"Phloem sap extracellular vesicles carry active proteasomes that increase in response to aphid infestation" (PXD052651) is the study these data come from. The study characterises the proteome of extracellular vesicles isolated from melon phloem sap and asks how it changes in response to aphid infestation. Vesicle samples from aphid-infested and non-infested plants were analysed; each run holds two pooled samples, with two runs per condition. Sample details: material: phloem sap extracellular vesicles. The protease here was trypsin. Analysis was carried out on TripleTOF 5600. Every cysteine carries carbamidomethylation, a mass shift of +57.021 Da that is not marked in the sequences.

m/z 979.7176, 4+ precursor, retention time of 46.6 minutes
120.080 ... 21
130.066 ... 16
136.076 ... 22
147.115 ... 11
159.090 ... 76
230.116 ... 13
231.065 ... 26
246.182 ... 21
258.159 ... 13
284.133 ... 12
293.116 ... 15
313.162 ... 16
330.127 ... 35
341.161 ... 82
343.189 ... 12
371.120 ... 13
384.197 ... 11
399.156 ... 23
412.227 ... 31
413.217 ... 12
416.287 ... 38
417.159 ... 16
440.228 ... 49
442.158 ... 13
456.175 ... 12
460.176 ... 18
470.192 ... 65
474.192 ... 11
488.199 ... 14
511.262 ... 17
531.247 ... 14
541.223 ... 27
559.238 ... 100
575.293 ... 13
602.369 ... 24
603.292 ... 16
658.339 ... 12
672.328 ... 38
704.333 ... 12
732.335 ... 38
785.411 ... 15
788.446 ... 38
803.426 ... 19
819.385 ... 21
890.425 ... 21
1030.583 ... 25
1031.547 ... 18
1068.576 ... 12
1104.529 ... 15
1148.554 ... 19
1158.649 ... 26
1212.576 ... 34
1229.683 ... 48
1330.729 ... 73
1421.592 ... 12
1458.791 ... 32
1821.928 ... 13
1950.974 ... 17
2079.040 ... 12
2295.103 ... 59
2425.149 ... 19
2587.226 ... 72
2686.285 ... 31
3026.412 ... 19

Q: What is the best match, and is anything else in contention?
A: DDVSAAIFAPGWVYESEQETDFQTAQNKWWGLVK (near certain)

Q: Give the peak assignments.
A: 120.080 (immonium F) | 136.076 (immonium Y) | 147.115 (y1) | 159.090 (immonium W) | 230.116 (internal-QT) | 231.065 (b2) | 246.182 (y2) | 293.116 (internal-YE) | 330.127 (b3) | 341.161 (internal-PGW) | 399.156 (b4-H2O) | 416.287 (y4) | 417.159 (b4) | 440.228 (internal-PGWV) | 470.192 (b5-H2O) | 488.199 (b5) | 541.223 (b6-H2O) | 559.238 (b6) | 602.369 (y5) | 603.292 (internal-PGWVY) | 672.328 (b7) | 732.335 (internal-PGWVYE) | 788.446 (y6) | 803.426 (y13++) | 819.385 (b8) | 890.425 (b9) | 1030.583 (y8) | 1104.529 (y18++) | 1158.649 (y9) | 1212.576 (y20++) | 1229.683 (y10) | 1330.729 (y11) | 1458.791 (y12) | 1821.928 (y15) | 1950.974 (y16) | 2079.040 (y17) | 2295.103 (y19) | 2587.226 (y21) | 2686.285 (y22) | 3026.412 (y25)

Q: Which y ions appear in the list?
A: y1, y2, y4, y5, y6, y8, y9, y10, y11, y12, y13, y15, y16, y17, y18, y19, y20, y21, y22 and y25.

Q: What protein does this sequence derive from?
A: mannosyl-glycoprotein endo-beta-N-acetylglucosaminidase (E5676_scaffold529G00270, A0A5A7SX49), residues 297 to 330.

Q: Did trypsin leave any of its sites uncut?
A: Total missed: 1 (after K28).